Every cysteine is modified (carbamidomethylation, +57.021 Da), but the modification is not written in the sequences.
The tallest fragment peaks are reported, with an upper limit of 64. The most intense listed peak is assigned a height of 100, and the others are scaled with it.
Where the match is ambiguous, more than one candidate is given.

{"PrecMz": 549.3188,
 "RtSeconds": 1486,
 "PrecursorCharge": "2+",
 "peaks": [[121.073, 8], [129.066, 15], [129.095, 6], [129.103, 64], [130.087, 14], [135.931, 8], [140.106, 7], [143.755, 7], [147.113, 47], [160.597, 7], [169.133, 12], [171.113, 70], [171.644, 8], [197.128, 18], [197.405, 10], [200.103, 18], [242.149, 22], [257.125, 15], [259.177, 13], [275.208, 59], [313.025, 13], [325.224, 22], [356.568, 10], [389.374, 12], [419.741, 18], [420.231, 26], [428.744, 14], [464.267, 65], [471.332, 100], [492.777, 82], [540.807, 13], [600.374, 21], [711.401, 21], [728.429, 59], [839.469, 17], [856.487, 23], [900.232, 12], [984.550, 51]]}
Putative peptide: LGAQQEPVKK
Confidence: 0.99
Molecular formula: C48H84N14O15 | Precursor error: -0.9 ppm | Matched intensity: 88% | Cleavages seen: 8 of 9 | Taxon: Homo sapiens
Fragment matches:
- y4, 471.332
- y9++, 492.777
- b2, 171.113
- y8++, 464.267
- y1-H2O, 129.103
- y6, 728.429
- y2, 275.208
- y9, 984.550
- y1, 147.113
- y7-NH3++, 420.231
- y7, 856.487
- int PVK, 325.224
- b3, 242.149
- y5, 600.374
- y6-NH3, 711.401
- y7-H2O++, 419.741
- int AQ, 200.103
- int PV, 197.128
- y7-NH3, 839.469
- int QQ, 257.125
- int GA, 129.066
- y7++, 428.744
- y1-NH3, 130.087
- parent-NH3++, 540.807
- int PV-CO, 169.133

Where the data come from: Organism of origin: Homo sapiens. Spectra were acquired by HCD fragmentation.